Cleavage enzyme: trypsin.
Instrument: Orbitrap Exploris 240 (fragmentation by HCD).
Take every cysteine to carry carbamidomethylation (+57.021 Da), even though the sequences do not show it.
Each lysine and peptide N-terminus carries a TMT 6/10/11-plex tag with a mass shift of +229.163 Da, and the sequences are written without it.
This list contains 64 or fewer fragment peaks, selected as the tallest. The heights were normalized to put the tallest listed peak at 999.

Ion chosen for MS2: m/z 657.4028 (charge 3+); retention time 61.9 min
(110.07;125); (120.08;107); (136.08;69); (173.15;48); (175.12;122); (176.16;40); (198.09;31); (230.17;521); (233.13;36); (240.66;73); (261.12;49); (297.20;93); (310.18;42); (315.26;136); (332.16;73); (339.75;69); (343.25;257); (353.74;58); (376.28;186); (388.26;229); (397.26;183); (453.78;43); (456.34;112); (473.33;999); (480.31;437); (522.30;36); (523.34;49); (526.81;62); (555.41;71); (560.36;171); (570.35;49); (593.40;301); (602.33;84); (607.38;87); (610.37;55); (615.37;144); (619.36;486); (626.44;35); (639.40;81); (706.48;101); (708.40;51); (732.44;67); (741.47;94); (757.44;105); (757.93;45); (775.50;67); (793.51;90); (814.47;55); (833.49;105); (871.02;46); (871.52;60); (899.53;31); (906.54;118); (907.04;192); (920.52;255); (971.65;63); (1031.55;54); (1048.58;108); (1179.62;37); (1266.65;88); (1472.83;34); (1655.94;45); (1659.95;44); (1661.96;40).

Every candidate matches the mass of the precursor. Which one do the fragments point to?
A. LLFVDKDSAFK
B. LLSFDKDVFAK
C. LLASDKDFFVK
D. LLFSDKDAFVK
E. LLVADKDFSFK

Choice E, LLVADKDFSFK. Matched ions (b and y): 6 for A, 5 for B, 5 for C, 5 for D and 14 for E.

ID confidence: 0.99
Matched peaks:
120.08: immonium F
230.17: tag ion
315.26: a1
343.25: b1
376.28: y1
456.34: b2
523.34: y2
555.41: b3
607.38: b7(2+)
610.37: y3
615.37: y6(2+)
626.44: b4
708.40: y8(2+)
741.47: b5
757.44: y4
757.93: y9(2+)
814.47: y10(2+)